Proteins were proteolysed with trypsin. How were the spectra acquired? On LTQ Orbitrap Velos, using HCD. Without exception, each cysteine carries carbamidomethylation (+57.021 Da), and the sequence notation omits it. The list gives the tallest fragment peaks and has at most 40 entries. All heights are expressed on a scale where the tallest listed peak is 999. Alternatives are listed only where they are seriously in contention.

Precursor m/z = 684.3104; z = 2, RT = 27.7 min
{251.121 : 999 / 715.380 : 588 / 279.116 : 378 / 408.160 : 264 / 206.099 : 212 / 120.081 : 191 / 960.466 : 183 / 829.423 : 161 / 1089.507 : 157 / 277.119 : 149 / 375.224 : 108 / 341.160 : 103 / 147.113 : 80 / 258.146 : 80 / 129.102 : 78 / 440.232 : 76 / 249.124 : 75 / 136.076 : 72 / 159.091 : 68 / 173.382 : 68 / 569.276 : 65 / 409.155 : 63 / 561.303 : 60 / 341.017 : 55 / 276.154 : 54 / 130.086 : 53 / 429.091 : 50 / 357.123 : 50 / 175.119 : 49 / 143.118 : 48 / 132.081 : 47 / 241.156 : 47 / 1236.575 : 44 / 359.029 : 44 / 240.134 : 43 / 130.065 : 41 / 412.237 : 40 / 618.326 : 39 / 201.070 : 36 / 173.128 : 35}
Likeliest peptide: MFEMNPGWVEK
ID confidence: firm, 99%
Next best: -
PTMs: none | Molecular formula: C62H90N14O17S2 | Calculated monoisotopic mass: 1366.6050 Da | Error: +0.9 ppm | Explained intensity: 80% | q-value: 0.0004
Explained peaks: 251.12 [a2], 715.38 [y6], 279.12 [b2], 408.16 [b3], 120.08 [immonium F], 960.47 [y8], 829.42 [y7], 1089.51 [y9], 277.12 [int(FE)], 375.22 [y3], 341.16 [int(PGW)], 147.11 [y1], 258.15 [y2-H2O], 129.10 [y1-H2O], 440.23 [int(PGWV)], 249.12 [int(FE-CO)], 159.09 [immonium W], 569.28 [int(PGWVE)], 561.30 [y4], 276.15 [y2], 130.09 [y1-NH3], 1236.58 [y10], 618.33 [y5]